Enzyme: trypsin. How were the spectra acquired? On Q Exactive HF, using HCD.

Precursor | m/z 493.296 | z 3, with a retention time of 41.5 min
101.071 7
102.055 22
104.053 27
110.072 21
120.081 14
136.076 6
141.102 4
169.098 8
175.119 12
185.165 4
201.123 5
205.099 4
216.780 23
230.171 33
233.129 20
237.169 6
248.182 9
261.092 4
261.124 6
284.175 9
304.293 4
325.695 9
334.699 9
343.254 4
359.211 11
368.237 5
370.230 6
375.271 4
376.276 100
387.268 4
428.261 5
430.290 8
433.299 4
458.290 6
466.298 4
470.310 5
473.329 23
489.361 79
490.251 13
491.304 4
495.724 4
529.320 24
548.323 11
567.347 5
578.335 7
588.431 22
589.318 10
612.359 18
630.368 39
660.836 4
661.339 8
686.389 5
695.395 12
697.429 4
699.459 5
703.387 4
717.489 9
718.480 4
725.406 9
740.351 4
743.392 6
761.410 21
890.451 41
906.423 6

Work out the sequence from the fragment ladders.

For the precursor at m/z 493.296 in charge state 3+, the neutral mass is 1476.866 Da.

y series, reading in from the C-terminus, initial value water plus a proton (19.018):
y1 376.276: +357.258 = K(+229.16)
y2 489.361: +113.085 = L/I
y3 588.431: +99.070 = V
Whole peptide (MH+) minus the last y ion: 889.44 = residues not identified by this step

The b series is read from the N-terminus and starts from a proton (1.007):
b1 359.211: +358.204 = E with the terminal +229.16
b3 529.320: +170.109 = a gap that may be A + V, or G + L/I (this step gives no order)
b4 630.368: +101.048 = T
b5 761.410: +131.042 = M
b6 890.451: +129.041 = E
What remains between the final b ion and the whole peptide (MH+, less water)? 569.41 = residues not identified by this step

Result: (tmt)-E<170.109>TMEVLK(tmt), incomplete where a mass is shown. L = Leu or Ile.

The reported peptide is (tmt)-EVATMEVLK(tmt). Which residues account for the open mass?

VA accounts for the 170.109 gap (calc. 170.106).
Its calculated mass is 1476.863 Da, and the precursor gives 1476.866.

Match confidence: 99%
Peak identities:
E immonium 102.055
M immonium 104.053
cleaved tag 230.171
int. ME 261.092
b1 359.211
y1 376.276
a2 430.290
y2 489.361
b3 529.320
y3 588.431
b4-H2O 612.359
b4 630.368
y4-H2O 699.459
b5-H2O 743.392
b5 761.410
b6 890.451